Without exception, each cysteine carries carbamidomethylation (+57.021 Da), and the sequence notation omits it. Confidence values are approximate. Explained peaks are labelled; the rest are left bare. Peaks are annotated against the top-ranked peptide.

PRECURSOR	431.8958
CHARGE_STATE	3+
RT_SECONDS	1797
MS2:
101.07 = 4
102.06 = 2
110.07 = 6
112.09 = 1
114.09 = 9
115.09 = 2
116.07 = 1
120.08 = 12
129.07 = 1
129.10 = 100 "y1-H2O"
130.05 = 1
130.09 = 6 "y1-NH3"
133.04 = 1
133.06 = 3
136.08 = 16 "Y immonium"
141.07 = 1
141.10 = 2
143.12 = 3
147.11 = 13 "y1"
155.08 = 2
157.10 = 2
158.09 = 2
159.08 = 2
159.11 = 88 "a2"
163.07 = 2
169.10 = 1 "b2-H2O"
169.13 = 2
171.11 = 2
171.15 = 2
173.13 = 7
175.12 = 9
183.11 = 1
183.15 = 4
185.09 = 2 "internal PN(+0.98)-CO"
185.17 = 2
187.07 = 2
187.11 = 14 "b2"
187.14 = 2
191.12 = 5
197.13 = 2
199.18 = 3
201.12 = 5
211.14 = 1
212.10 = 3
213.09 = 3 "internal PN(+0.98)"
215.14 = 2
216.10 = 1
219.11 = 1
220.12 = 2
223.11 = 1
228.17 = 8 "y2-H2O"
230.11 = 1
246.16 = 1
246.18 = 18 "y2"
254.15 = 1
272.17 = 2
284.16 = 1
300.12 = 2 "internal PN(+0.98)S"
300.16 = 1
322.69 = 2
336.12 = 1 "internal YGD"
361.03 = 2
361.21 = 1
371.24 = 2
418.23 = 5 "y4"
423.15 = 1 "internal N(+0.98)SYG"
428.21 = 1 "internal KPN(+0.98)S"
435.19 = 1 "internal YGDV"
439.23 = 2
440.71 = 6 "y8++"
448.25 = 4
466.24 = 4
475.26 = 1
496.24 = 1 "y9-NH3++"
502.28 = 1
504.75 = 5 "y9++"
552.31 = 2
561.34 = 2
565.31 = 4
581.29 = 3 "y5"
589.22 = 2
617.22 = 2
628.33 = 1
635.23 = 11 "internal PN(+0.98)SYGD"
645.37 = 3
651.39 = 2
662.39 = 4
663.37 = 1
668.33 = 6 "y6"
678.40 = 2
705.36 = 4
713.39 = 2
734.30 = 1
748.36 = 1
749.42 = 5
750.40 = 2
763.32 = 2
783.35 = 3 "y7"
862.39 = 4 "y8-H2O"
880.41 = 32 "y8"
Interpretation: SVVKPN(+0.98)SYGDVK
How sure: 99%
Alternatives: none close
Molecular formula: C57H92N14O20; Precursor mass error: +3.3 ppm; Bonds covered: 9 of 11; Order not shown by the fragments: S1-V2, G9-D10

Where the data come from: Cleavage enzyme: trypsin. The mass spectrometer used was Q Exactive, with HCD as the fragmentation method.